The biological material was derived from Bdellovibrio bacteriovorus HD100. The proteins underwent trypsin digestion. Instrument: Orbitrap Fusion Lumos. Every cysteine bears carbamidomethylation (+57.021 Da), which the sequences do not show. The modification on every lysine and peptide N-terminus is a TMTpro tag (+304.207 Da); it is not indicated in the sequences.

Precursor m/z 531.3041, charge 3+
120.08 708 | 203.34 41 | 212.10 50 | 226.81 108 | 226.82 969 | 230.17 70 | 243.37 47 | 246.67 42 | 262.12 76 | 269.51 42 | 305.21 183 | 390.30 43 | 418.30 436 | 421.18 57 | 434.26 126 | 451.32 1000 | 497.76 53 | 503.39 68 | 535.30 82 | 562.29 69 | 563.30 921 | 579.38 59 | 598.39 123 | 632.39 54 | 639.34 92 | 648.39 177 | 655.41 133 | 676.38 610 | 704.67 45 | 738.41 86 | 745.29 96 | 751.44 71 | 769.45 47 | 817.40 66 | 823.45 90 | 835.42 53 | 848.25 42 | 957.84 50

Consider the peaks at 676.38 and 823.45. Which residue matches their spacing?
Observed 147.07, residue mass 147.07, matched to phenylalanine (F).

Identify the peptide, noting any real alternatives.
EEIFNGFK (confidence 0.99)

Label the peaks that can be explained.
451.32 [y1], 563.30 [b2], 120.08 [F immonium], 676.38 [b3], 305.21 [cleaved tag], 648.39 [a3], 655.41 [y3], 434.26 [b1], 598.39 [y2], 823.45 [b4], 535.30 [a2], 262.12 [int. FN], 769.45 [y4]

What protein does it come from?
Uncharacterized protein (Bd0147, Q6MRE0), residues 193 to 200.

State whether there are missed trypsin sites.
None.